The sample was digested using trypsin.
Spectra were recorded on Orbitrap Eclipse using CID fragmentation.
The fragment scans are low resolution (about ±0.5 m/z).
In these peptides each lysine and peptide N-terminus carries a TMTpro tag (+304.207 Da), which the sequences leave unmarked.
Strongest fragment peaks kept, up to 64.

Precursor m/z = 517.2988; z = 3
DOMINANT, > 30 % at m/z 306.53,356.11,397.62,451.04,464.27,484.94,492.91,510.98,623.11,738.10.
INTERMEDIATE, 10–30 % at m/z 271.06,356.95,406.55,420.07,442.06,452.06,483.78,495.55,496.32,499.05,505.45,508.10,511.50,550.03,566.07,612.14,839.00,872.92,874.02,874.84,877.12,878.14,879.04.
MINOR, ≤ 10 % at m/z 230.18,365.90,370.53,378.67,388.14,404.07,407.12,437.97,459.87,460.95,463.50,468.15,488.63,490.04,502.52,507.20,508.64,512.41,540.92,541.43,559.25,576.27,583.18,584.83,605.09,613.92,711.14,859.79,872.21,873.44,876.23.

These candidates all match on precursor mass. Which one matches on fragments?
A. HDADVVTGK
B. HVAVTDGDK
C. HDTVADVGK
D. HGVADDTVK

Best fit: B

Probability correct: 0.99
Peak identities:
b6^2: 464.27
y1: 451.04
y3: 623.11
b4^2: 356.11
b5-H2O^2: 397.62
b7^2: 492.91
y4: 738.10
precursor-H2O^3: 510.98
b3^2: 306.53
b8^2: 550.03
b1: 442.06
y2: 566.07
b5^2: 406.55
b7-H2O^2: 483.78
y5^2: 420.07
b3: 612.14
b2^2: 271.06
y1 13C: 452.06
b4: 711.14
y3-H2O: 605.09